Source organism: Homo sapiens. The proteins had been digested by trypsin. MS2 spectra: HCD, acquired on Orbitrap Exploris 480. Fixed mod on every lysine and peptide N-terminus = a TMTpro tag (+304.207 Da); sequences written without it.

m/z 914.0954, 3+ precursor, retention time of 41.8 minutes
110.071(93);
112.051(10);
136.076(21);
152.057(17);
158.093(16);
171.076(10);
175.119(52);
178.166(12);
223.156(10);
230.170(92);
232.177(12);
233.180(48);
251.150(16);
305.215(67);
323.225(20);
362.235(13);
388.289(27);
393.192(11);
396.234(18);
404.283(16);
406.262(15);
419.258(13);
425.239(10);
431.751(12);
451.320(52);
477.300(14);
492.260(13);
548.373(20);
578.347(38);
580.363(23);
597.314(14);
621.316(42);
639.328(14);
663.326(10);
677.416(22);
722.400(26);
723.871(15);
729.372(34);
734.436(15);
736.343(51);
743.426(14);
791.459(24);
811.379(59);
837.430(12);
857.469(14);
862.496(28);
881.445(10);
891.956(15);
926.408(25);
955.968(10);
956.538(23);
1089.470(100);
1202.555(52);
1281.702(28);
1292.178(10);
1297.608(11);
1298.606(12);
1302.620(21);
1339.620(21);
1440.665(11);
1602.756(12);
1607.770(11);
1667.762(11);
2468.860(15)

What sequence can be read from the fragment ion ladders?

The precursor at m/z 914.0954, charge 3+, has a neutral mass of 2739.264 Da.

y-ion ladder, read starting at the C-terminus, from H2O plus a proton (19.018):
y1 175.119: +156.101 = R
y3 393.192: +218.073 = tentatively A + M(+15.99), or M + S, order unknown
y4 492.260: +99.068 = V
y? 811.379: +319.119 = an unread stretch
y? 926.408: +115.029 = D
y? 1089.470: +163.062 = Y
y? 1202.555: +113.085 = L/I
y? 1339.620: +137.065 = H
y? 1440.665: +101.045 = T
Subtract the last y ion from the whole peptide (MH+): 1299.61 = an unread stretch

Reading the b ions from the N-terminus, with a proton (1.007) as the start:
b1 406.262: +405.255 = T with the terminal +304.21
b2 477.300: +71.038 = A
b3 578.347: +101.047 = T
b4 677.416: +99.069 = V
b5 734.436: +57.020 = G
b6 791.459: +57.023 = G
b7 862.496: +71.037 = A

Across the two ladders, b 862.496 to the complement of y 1440.665: 438.12 = an unread stretch

What the steps support is TATVGGA<gap 438.12>THLYD<gap 319.119>V<gap 218.073>R; they leave the rest open. L = Leu or Ile.

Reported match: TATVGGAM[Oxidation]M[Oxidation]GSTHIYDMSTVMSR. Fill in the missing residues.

Gap 438.12 -> M[Oxidation]M[Oxidation]GS (438.124)
Gap 319.119 -> MST (319.120)
Gap 218.073 -> MS (218.073)
The whole peptide comes to 2739.266 Da, against 2739.264 measured.

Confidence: confident
Annotated peaks:
ion	m/z
H immonium	110.071
Y immonium	136.076
y1-NH3+	158.093
y1+	175.119
internal HI-CO	223.156
internal HI	251.150
cleaved tag	305.215
y3+	393.192
b1+	406.262
b2+	477.300
y4+	492.260
b3+	578.347
b4+	677.416
b5+	734.436
b6+	791.459
y7+	811.379
b7+	862.496
y8+	926.408
y9+	1089.470
y10+	1202.555
y11+	1339.620
y12+	1440.665
y15-CH4SO+	1667.762